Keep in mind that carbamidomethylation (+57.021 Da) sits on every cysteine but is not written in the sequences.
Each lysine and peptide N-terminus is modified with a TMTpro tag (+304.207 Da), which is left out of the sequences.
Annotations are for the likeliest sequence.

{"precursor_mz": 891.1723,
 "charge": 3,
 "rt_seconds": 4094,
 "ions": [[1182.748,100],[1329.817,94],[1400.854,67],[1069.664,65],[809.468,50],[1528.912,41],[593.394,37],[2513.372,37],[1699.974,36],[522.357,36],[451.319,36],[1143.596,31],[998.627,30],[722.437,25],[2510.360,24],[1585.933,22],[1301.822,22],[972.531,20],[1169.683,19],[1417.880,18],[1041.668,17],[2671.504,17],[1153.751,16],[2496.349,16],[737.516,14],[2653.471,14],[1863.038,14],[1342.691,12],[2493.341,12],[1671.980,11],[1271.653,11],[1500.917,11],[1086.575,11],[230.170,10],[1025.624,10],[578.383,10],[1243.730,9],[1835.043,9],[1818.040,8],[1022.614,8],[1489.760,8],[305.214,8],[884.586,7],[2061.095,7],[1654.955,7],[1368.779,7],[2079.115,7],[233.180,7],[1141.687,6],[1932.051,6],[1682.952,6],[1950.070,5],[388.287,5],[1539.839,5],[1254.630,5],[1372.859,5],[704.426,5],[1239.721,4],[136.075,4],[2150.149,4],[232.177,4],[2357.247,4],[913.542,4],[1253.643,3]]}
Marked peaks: 136.08 = imm(Y), 305.21 = cleaved tag, 451.32 = y1, 522.36 = y2, 593.39 = y3, 704.43 = y4-H2O, 722.44 = y4, 737.52 = b1, 809.47 = y5, 884.59 = b2, 972.53 = y6, 998.63 = b3, 1041.67 = a4, 1069.66 = b4, 1086.58 = y7, 1143.60 = y8, 1182.75 = b5, 1253.64 = y9-H2O, 1254.63 = y9-NH3, 1271.65 = y9, 1301.82 = a6, 1329.82 = b6, 1342.69 = y10, 1372.86 = a7, 1400.85 = b7, 1489.76 = y11, 1500.92 = a8, 1528.91 = b8, 1585.93 = b9, 1671.98 = a10, 1682.95 = b10-NH3, 1699.97 = b10, 1835.04 = a11, 1863.04 = b11, 1932.05 = b12-H2O, 1950.07 = b12, 2061.10 = b13-H2O, 2079.12 = b13, 2150.15 = b14, 2671.50 = parent
What it could be:
* KFNALFAQGNYSEAAK (prob. 0.99)
Elemental formula: C104[13C]21H194N24[15N]6O33 | Calculated mass: 2670.4951 Da | Bonds covered: 15 of 15 | Organism: Rattus norvegicus

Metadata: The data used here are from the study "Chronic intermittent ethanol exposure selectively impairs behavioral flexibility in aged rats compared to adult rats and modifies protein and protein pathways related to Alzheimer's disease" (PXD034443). This sample is of Rattus norvegicus origin. Experimental condition: material: hippocampus; time: aged (70 weeks old at start); tmt mix: ethanol gavage and water gavage rats; fraction: 21. Digestion enzyme: trypsin. The mass spectrometer was Q Exactive HF.